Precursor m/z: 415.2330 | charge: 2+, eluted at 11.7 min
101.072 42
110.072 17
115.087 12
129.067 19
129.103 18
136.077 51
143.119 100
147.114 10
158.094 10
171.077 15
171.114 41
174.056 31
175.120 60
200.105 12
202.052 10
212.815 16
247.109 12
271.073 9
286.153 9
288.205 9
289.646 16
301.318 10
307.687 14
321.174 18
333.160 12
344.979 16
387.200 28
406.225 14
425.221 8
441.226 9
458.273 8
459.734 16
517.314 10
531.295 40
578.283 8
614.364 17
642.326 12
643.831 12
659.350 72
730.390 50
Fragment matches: y1 +R 175.120 | y2 +L 288.205 | y4 +DQ 531.295 | y5 +Q 659.350 | y6 +A 730.390 | b2 +VA 171.114 | y1-NH3 158.094 | y5-NH3 642.326 | y5-H2O++ 321.174 | a2 143.119 | precursor-H2O++ 406.225 | int. AQ 200.105 | imm. Q 101.072
Matches:
  VAQDQLR: probable, 95%
PTMs: none
Chemical formula: C34H60N12O12
Calculated monoisotopic mass: 828.4454 Da
Mass error: +7.3 ppm
Explained intensity: 54%
Species: Homo sapiens
Measured neutral mass: 828.451 Da
Order taken from the database: D4-Q5

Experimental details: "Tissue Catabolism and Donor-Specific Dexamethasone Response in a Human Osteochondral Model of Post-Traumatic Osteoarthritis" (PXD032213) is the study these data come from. The sample originates from Homo sapiens. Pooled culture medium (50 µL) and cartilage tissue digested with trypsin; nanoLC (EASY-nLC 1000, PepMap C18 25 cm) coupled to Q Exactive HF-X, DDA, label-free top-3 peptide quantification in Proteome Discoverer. The sample: material: explant culture medium; clinical group: normal (Collins grade 0-1); treatment: mechanical injury + TNF-alpha/IL-6/sIL-6R; dose: 60% strain impact; 25 ng/mL TNF-alpha + 50 ng/mL IL-6 + 250 ng/mL sIL-6R; time: pooled medium days 3-21; medium: low-glucose phenol red-free DMEM. Proteolytic enzyme: trypsin. The measurements used Q Exactive HF-X as the mass spectrometer and HCD for fragmentation.